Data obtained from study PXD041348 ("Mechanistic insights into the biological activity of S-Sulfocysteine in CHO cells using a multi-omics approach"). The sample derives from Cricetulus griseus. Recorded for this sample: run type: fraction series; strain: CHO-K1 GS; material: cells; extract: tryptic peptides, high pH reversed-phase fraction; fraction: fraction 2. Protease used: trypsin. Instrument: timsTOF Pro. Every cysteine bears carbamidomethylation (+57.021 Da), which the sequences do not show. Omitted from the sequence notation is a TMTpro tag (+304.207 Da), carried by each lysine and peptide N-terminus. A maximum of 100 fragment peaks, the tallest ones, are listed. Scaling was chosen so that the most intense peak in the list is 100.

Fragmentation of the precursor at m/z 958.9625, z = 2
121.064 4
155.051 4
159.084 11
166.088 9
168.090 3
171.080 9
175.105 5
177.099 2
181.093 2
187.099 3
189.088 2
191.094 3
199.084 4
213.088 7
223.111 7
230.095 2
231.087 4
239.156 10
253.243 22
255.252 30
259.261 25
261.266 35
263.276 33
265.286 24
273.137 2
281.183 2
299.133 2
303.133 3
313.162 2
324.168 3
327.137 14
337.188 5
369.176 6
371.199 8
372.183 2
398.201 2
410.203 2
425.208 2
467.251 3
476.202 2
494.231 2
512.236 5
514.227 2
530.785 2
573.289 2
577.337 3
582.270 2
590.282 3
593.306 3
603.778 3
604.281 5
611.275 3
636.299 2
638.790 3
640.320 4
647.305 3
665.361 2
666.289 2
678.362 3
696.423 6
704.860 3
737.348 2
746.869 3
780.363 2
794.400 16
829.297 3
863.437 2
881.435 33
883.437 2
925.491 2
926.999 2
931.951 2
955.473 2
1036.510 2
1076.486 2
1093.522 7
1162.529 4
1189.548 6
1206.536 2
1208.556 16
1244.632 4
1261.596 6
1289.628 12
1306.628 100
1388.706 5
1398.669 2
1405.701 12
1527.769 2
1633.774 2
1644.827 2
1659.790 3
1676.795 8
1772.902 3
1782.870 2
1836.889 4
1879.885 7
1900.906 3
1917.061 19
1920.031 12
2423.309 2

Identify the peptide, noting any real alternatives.
LCSESPDNVVSTTGF (near certain)

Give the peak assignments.
166.09 y1 +F, 223.11 y2 +G, 425.21 y4 +TT, 512.24 y5 +S, 1036.51 y10, 665.36 b3 +LCS, 794.40 b4 +E, 881.44 b5 +S, 1093.52 b7 +PD, 1306.63 b9 +NV, 1405.70 b10 +V, 494.23 y5-H2O, 863.44 b5-H2O, 1189.55 b8-H2O, 1676.80 b13-H2O

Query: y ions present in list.
y1, y2, y4, y5 and y10.

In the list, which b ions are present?
b3, b4, b5, b7, b9 and b10.